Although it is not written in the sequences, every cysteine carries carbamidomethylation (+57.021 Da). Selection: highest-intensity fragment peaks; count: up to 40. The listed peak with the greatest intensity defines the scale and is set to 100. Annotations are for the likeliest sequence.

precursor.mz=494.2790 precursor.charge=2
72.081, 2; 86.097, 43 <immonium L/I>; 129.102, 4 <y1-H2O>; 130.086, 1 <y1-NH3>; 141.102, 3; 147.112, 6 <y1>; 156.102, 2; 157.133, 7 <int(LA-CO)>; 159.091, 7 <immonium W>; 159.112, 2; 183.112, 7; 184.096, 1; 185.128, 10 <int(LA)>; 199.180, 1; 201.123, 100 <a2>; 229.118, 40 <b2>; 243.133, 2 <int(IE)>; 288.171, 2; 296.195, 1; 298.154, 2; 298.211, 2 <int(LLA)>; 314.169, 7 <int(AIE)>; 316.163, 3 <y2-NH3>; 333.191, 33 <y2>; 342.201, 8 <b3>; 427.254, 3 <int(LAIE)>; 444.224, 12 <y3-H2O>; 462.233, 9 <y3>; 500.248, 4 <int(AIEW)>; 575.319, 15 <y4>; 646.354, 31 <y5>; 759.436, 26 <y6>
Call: DLLAIEWK
Confidence: 0.99
Close rivals: none
Modified residues: none
Elemental formula: C47H74N10O13
Calculated mass: 986.5437 Da
Explained intensity: 94%
Backbone bonds with an ion: 6 of 7
From protein: glycine--tRNA ligase (SMACR_08842, A0A8S8ZGD1)
Organism: Sordaria macrospora
Residues the ladder does not order: D1-L2

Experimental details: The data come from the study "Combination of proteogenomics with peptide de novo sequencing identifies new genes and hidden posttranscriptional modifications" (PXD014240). Taxonomy: Sordaria macrospora. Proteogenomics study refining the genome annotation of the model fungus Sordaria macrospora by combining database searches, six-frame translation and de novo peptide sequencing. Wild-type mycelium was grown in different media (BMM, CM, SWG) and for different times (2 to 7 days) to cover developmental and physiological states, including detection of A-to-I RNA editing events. Experimental condition: strain: R19027 (wild type); genotype: wild type; genome: PRJNA391581; material: mycelium; time: 7 days; medium: BMM liquid medium; method: trypsin digestion, pH 8. Proteolysis was carried out with trypsin.